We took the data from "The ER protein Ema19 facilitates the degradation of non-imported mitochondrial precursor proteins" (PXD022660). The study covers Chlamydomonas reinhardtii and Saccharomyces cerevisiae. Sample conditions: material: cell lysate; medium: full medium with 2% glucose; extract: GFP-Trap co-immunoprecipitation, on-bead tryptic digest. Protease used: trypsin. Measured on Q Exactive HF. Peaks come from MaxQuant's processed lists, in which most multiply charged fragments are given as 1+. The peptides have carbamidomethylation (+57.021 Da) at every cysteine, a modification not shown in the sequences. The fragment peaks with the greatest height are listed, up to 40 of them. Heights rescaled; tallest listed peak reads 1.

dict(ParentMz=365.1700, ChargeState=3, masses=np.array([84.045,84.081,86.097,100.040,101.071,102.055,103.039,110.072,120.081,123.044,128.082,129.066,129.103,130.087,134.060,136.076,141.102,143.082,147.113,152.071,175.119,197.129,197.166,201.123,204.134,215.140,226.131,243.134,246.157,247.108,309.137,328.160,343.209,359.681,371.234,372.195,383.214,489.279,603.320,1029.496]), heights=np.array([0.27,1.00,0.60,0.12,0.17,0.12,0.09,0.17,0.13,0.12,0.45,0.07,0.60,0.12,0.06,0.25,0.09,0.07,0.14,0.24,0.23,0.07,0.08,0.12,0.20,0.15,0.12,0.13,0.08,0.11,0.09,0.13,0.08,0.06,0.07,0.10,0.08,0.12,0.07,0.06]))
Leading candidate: M[Oxidation]DLDNGERK - very strong, 99%
PTMs: oxidation on M1
Calculated monoisotopic mass: 1092.4870 Da
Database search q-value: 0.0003
Source protein: Fatty acid synthase subunit alpha (FAS2, P19097)
Observed mass: 1092.488 Da
Peak labels: {"84.045": "Imm-E-H2O", "84.081": "Imm-K-NH3", "86.097": "Imm-L/I", "102.055": "Imm-E", "129.103": "y_1-H2O", "130.087": "y_1-NH3", "147.113": "y_1", "359.681": "y_6(2+)", "489.279": "y_4", "603.320": "y_5"}